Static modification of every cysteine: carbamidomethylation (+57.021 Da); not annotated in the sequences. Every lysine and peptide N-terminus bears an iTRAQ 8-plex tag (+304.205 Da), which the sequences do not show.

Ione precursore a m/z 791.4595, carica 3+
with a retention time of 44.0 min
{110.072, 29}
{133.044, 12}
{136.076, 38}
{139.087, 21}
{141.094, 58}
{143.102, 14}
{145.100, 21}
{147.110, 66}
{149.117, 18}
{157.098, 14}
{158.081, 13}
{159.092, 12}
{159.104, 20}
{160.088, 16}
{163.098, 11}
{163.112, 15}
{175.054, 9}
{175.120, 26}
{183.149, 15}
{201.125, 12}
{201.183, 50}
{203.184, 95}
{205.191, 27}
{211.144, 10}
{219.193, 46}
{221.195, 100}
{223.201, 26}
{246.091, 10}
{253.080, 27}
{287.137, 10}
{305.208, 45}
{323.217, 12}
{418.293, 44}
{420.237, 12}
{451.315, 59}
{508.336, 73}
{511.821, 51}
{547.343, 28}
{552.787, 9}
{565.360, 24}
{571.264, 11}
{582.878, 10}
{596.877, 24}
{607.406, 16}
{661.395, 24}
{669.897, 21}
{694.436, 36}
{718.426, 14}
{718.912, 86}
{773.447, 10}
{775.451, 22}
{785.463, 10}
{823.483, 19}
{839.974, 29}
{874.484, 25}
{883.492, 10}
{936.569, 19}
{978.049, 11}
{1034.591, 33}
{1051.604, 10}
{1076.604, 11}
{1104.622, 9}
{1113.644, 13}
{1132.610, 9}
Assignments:
451.315  y1 +K
508.336  y2 +G
607.406  y3 +V
694.436  y4 +S
823.483  y5 +E
936.569  y6 +L
1051.604  y7 +D
978.049  y13(2+)
418.293  b1 +L
511.821  b4(2+) +GKD
547.343  b5(2+) +A
596.877  b6(2+) +V
661.395  b7(2+) +E
718.912  b8(2+) +D
775.451  b9(2+) +L
839.974  b10(2+) +E
883.492  b11(2+) +S
874.484  b11-H2O(2+)
785.463  p-H2O(3+)
Top hit: LGKDAVEDLESVGK
Certainty: secure, 99%
Calculated mass: 2371.3727 Da
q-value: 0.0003
Protein match: Dermcidin (DCD, P81605)
Position in protein: 83-96
Species: Homo sapiens
Measured neutral mass: 2371.357 Da

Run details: Sample: Penaeus vannamei. Experimental condition: material: hepatopancreas; treatment: white spot syndrome virus infection; time: 12 h post infection. Protease for the digest: trypsin. Acquisition was done on Q Exactive HF.